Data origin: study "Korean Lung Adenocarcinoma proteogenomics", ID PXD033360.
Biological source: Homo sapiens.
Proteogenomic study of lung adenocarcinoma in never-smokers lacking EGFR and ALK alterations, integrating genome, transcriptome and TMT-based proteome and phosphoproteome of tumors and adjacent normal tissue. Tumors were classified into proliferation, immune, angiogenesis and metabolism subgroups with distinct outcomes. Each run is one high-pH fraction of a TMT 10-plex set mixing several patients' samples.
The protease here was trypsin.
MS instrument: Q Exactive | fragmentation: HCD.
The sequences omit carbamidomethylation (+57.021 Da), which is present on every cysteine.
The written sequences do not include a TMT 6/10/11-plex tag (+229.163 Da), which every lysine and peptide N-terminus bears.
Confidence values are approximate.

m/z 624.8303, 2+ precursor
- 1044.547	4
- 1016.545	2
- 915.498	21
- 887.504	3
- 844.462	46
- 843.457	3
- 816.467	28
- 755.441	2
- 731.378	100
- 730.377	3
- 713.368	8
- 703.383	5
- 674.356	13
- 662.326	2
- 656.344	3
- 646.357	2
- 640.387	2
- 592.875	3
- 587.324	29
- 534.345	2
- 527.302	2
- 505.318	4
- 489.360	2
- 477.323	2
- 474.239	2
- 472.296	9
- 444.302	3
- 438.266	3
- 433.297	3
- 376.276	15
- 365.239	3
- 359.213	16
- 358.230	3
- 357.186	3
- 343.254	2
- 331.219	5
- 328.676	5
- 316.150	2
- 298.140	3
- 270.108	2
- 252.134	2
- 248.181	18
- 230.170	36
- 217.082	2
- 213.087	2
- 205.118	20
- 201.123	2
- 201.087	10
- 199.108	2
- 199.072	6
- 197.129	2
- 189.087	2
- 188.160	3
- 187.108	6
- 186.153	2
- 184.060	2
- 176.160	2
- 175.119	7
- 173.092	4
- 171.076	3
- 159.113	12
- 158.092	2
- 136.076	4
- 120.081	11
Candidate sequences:
  ELDSGLAESV, very high
Mods: only the fixed ones
Formula: C50[13C]4H90N11[15N]O21
Calculated monoisotopic mass: 1247.6448 Da
Precursor mass error: +1.0 ppm
Intensity explained: 72%
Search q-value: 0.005
Measured neutral mass: 1247.646 Da
Specificity: one end was not made by the enzyme
Stretches of unproven order: S9-V10
Labelled peaks:
- y_2, 205.118
- b_1, 359.213
- b_2, 472.296
- b_3, 587.324
- b_4, 674.356
- b_5, 731.378
- b_6, 844.462
- b_7, 915.498
- b_8, 1044.547
- y_2-18, 187.108
- y_3-18, 316.150
- b_4-18, 656.344
- b_5-18, 713.368
- a_1, 331.219
- a_2, 444.302
- a_4, 646.357
- a_5, 703.383
- a_6, 816.467
- a_7, 887.504
- a_8, 1016.545
- AE-28 internal, 173.092
- ES-28 internal, 189.087
- ES-18 internal, 199.072
- AE internal, 201.087
- ES internal, 217.082
- whole tag, 230.170